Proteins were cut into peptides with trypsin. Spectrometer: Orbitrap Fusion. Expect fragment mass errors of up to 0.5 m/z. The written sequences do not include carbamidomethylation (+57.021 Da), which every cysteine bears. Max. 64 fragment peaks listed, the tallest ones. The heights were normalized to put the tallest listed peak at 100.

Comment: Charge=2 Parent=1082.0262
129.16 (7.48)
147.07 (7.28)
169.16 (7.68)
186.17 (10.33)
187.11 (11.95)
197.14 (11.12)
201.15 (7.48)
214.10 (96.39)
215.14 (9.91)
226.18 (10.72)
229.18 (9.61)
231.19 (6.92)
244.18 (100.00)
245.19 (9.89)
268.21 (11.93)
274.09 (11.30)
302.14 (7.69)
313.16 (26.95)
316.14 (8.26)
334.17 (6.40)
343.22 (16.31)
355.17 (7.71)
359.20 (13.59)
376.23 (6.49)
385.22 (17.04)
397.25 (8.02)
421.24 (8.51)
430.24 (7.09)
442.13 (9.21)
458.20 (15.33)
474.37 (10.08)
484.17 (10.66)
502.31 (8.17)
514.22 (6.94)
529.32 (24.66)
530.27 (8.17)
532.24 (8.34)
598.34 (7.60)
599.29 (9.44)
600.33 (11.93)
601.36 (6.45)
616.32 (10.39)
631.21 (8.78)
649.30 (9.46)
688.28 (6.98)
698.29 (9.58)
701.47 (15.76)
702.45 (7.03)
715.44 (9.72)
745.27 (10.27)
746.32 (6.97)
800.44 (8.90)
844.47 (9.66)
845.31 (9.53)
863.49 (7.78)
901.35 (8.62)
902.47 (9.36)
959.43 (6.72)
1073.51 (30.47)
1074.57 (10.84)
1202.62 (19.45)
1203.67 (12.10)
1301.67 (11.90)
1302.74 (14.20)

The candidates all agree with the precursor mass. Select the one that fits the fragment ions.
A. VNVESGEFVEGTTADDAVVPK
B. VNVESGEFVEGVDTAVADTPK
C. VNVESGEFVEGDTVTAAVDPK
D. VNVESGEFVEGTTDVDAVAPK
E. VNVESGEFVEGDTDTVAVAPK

Answer: C, VNVESGEFVEGDTVTAAVDPK. Matched b and y ions by option: 12 for A, 12 for B, 17 for C, 12 for D and 13 for E.

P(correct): 0.99
Peak identities: 129.16 [y1-18] | 147.07 [y1] | 186.17 [a2] | 197.14 [b2-17] | 214.10 [b2] | 226.18 [y2-18] | 244.18 [y2] | 313.16 [b3] | 359.20 [y3] | 442.13 [b4] | 458.20 [y4] | 529.32 [y5 or b5] | 600.33 [y6] | 698.29 [b7-17] | 701.47 [y7] | 702.45 [y7 13C] | 715.44 [b7] | 800.44 [y8] | 844.47 [b8-18] | 1073.51 [y11] | 1074.57 [y11 13C] | 1202.62 [y12] | 1203.67 [y12 13C] | 1301.67 [y13]